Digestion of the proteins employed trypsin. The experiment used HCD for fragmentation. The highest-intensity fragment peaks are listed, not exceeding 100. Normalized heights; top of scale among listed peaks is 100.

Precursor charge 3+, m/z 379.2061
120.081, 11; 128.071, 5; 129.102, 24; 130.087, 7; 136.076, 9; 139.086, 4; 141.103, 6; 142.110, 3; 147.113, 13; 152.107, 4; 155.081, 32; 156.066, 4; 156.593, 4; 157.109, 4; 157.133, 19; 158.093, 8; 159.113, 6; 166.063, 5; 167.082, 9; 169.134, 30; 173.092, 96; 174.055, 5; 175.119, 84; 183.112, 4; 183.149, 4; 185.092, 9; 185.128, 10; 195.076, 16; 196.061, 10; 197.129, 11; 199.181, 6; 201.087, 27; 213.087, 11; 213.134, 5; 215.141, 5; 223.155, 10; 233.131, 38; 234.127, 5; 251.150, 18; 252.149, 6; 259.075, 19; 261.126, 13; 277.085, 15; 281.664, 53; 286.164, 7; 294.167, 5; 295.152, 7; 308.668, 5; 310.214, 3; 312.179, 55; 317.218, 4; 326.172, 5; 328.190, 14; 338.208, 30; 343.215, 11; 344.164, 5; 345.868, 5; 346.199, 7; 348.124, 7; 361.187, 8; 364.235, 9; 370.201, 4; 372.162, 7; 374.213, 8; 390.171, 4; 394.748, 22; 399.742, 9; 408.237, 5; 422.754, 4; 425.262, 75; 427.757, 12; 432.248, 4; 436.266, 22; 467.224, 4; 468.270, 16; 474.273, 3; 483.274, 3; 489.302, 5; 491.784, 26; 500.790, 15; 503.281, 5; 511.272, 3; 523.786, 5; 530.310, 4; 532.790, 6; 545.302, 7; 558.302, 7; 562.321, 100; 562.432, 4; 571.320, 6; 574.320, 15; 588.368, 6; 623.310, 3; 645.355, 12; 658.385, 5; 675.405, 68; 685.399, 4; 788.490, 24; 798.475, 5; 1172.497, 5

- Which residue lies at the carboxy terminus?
  Arginine, written R.

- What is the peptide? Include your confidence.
  AEM[+15.9949]ILHLHR - 99%

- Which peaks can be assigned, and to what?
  {"156.593": "y2++", "157.109": "y1-H2O", "158.093": "y1-NH3", "173.092": "a2", "175.119": "y1", "201.087": "b2", "213.134": "y3++", "223.155": "internal LH-CO", "233.131": "internal M[+15.9949]I-CO", "251.150": "internal LH", "259.075": "internal EM[+15.9949]-H2O", "261.126": "internal M[+15.9949]I", "277.085": "internal EM[+15.9949]", "281.664": "y4++", "294.167": "y2-H2O", "295.152": "y2-NH3", "312.179": "y2", "338.208": "y5++", "348.124": "b3", "364.235": "internal ILH", "372.162": "internal EM[+15.9949]I-H2O", "374.213": "internal M[+15.9949]IL", "390.171": "internal EM[+15.9949]I", "394.748": "y6++", "408.237": "y3-NH3", "425.262": "y3", "436.266": "y7-CH4SO++", "468.270": "y7++", "500.790": "y8-CH4SO++", "511.272": "internal M[+15.9949]ILH", "523.786": "y8-H2O++", "532.790": "y8++", "562.321": "y4", "658.385": "y5-NH3", "675.405": "y5", "788.490": "y6"}

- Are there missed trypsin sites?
  The peptide contains none.

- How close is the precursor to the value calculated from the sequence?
  The mass error is -0.3 ppm, as the calculated m/z is 379.2062.

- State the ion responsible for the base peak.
  Assignment for m/z 562.321: y4, i.e. the last 4 residues (HLHR), charge 1+.

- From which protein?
  Ribulose bisphosphate carboxylase large chain (rbcL, A0A0R6M8Y2, Undaria pinnatifida), residues 290 to 298 (other genes whose proteins hold it: 4).